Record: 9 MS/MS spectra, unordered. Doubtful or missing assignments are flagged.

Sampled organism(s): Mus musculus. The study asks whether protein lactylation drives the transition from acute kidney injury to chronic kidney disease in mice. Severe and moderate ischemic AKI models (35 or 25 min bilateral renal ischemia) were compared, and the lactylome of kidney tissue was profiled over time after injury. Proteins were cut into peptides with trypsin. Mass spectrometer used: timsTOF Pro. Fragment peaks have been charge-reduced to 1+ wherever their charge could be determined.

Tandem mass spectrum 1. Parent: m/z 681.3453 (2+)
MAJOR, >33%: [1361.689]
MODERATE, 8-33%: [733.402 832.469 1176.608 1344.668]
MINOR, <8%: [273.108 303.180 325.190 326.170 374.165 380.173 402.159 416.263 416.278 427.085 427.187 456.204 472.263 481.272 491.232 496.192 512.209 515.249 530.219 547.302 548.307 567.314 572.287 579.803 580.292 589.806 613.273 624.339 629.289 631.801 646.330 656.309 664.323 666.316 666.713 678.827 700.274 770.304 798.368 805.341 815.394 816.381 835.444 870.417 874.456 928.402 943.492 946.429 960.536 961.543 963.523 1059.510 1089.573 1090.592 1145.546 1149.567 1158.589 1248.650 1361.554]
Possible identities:
* NASEQVK[Carboxymethyl]MLQR [moderate, 75%]
* something else [very low, 25%]
Fragment matches:
303.180  y2
416.263  y3
547.302  y4
733.402  y5
832.469  y6
960.536  y7
1089.573  y8
1176.608  y9
402.159  b4
530.219  b5
629.289  b6
815.394  b7
946.429  b8
1059.510  b9
943.492  y7-NH3
472.263  y7-NH3^2
1158.589  y9-H2O
579.803  y9-H2O^2
580.292  y9-NH3^2
512.209  b5-H2O
798.368  b7-NH3
928.402  b8-H2O
374.165  a4
1361.689  p
961.543  y7 M+1

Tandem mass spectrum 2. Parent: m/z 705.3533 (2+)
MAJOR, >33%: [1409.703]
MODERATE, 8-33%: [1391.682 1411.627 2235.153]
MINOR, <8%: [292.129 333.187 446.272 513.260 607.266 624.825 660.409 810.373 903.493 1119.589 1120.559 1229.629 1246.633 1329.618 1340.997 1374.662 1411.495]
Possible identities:
* YQSQNEK[hydroxyisobutyryl]LWK [low, 40%]
* something else [low, 60%]
Fragment matches:
333.187  y2
446.272  y3
660.409  y4
903.493  y6
1246.633  y9
292.129  b2
1229.629  y9-NH3
1409.703  p

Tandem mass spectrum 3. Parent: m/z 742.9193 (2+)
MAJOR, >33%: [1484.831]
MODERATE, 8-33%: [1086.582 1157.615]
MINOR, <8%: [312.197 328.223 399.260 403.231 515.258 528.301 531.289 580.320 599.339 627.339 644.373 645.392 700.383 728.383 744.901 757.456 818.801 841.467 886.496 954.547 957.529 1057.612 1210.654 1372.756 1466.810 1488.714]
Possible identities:
* LK[hydroxyisobutyryl]AEAELLQQQK [high, 90%]
PTMs: hydroxyisobutyrylation on K2; Molecular formula: C65H113N17O22; Explained intensity: 89%; Species: Mus musculus; Residues whose order the peaks leave open: L1-K2, Q11-K12
Fragment matches:
403.231  y3
531.289  y4
644.373  y5
757.456  y6
886.496  y7
957.529  y8
1086.582  y9
1157.615  y10
328.223  b2
399.260  b3
528.301  b4
599.339  b5
728.383  b6
841.467  b7
954.547  b8
1210.654  b10
627.339  y5-NH3
700.383  a6
1484.831  p

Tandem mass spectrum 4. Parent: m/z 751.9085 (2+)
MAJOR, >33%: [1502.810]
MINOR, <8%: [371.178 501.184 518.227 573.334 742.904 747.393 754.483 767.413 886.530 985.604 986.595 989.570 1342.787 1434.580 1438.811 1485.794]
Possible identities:
* C[Carbamidomethyl]PLM[Oxidation]VK[hydroxyisobutyryl]VLDAVR [low, 40%]
* something else [low, 60%]
Fragment matches:
573.334  y5
886.530  y7
985.604  y8
1342.787  y11
371.178  b3
767.413  b6-CH4SO
742.904  p-H2O^2
1502.810  p

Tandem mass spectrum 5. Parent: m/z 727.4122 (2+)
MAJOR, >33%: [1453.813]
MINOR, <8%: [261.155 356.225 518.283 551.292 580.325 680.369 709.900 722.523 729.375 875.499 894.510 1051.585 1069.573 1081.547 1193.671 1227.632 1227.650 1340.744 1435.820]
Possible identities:
* LIASGHTK[hydroxyisobutyryl]WLNK [low, 40%]
* something else [low, 60%]
Fragment matches:
261.155  y2
875.499  y6
1069.573  y8
1227.650  y10
1340.744  y11
680.369  b7
894.510  b8
1193.671  b10
1051.585  y8-H2O
1453.813  p

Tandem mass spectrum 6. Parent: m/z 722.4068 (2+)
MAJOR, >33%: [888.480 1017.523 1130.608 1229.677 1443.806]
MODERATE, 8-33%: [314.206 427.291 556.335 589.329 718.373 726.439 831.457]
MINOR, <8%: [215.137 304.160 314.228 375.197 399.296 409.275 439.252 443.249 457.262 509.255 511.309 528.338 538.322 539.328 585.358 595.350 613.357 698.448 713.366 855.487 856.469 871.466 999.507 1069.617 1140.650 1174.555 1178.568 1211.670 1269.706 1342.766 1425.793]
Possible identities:
* TLVLEGLEK[hydroxyisobutyryl]AER [high, 90%]
PTMs: hydroxyisobutyrylation on K9; Molecular formula: C63H110N16O22; Explained intensity: 94%; Species: Mus musculus; Residues whose order the peaks leave open: none
Fragment matches:
304.160  y2
375.197  y3
589.329  y4
718.373  y5
831.457  y6
888.480  y7
1017.523  y8
1130.608  y9
1229.677  y10
1342.766  y11
215.137  b2
314.206  b3
427.291  b4
556.335  b5
613.357  b6
726.439  b7
855.487  b8
1069.617  b9
1140.650  b10
1269.706  b11
999.507  y8-H2O
1211.670  y10-H2O
409.275  b4-H2O
538.322  b5-H2O
595.350  b6-H2O
399.296  a4
528.338  a5
585.358  a6
698.448  a7
1443.806  p

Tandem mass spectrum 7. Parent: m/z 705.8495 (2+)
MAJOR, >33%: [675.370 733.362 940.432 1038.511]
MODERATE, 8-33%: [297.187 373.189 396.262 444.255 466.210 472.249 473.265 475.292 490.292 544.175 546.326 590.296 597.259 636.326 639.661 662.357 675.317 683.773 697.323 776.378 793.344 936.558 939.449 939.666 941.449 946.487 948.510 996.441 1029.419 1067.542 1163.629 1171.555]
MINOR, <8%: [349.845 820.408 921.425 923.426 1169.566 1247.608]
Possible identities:
* AAVMVYDDANK[hydroxyisobutyryl]K [high, 85%]
* something else [very low, 15%]
PTMs: hydroxyisobutyrylation on K11; Molecular formula: C61H99N15O21S; Explained intensity: 32%; Species: Mus musculus; Residues whose order the peaks leave open: A1-V3, N10-K12
Fragment matches:
475.292  y3
546.326  y4
776.378  y6
939.449  y7
1038.511  y8
1169.566  y9
373.189  b4
921.425  y7-H2O
697.323  p-NH3^2

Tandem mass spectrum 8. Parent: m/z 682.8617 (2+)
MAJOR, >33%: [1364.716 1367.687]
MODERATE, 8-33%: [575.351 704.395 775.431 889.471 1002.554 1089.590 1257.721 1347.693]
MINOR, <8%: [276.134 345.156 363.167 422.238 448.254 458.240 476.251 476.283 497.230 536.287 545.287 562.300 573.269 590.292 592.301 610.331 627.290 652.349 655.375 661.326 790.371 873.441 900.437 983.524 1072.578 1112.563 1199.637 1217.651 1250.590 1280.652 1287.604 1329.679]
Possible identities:
* FQSLNAEVSK[hydroxyisobutyryl]R [high, 90%]
PTMs: hydroxyisobutyrylation on K10; Molecular formula: C59H97N17O20; Explained intensity: 67%; Species: Mus musculus; Residues whose order the peaks leave open: S9-R11
Fragment matches:
476.283  y3
575.351  y4
704.395  y5
775.431  y6
889.471  y7
1002.554  y8
1089.590  y9
1217.651  y10
276.134  b2
363.167  b3
476.251  b4
590.292  b5
661.326  b6
790.371  b7
536.287  y9-H2O^2
1199.637  y10-H2O
345.156  b3-H2O
458.240  b4-H2O
573.269  b5-NH3
448.254  a4
562.300  a5
1364.716  p

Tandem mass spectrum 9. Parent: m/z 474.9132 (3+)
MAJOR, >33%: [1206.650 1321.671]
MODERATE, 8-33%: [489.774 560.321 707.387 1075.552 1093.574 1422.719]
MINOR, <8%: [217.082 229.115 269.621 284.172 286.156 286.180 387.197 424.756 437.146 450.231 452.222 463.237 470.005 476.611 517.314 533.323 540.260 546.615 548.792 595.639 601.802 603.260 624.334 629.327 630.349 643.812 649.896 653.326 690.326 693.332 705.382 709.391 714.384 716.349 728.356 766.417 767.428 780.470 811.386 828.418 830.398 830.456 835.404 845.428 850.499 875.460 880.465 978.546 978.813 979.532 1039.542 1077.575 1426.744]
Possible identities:
* TDIDGK[hydroxyisobutyryl]FLYHK [high, 90%]
PTMs: hydroxyisobutyrylation on K6; Molecular formula: C66H99N15O20; Explained intensity: 54%; Species: Mus musculus; Residues whose order the peaks leave open: G5-K6, L8-Y9, H10-K11
Fragment matches:
284.172  y2
560.321  y4
707.387  y5
978.546  y7
489.774  y7^2
1093.574  y8
1206.650  y9
1321.671  y10
217.082  b2
716.349  b6
1075.552  y8-H2O